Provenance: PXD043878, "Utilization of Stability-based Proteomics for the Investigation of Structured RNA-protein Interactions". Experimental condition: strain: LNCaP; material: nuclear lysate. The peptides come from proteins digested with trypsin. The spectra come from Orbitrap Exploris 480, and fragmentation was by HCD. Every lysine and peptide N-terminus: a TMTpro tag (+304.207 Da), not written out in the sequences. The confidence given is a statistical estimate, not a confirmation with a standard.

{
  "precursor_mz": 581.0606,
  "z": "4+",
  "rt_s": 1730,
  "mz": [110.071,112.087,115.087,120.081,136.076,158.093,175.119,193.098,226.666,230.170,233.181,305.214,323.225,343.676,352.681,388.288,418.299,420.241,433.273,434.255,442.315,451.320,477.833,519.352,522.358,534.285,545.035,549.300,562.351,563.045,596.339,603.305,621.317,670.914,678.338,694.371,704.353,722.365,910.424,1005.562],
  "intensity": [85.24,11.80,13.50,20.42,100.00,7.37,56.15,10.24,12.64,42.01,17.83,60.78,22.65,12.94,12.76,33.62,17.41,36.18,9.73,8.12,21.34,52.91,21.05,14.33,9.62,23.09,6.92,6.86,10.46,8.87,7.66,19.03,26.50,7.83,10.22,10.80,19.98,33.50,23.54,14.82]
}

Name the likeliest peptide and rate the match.
DNSTMGYM(+15.99)M(+15.99)AKK
How sure: fairly high
Alternative assignments: DNSTM(+15.99)GYMM(+15.99)AKK (very low)
The doubt is over which residue is modified.

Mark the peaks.
imm(Y) at 136.08, intact tag at 305.21, b1 at 420.24, y2++ at 442.32, y1 at 451.32, y3++ at 477.83, b2 at 534.29, b3-H2O at 603.31, b3 at 621.32, a4 at 694.37, b4-H2O at 704.35, b4 at 722.37, b6 at 910.42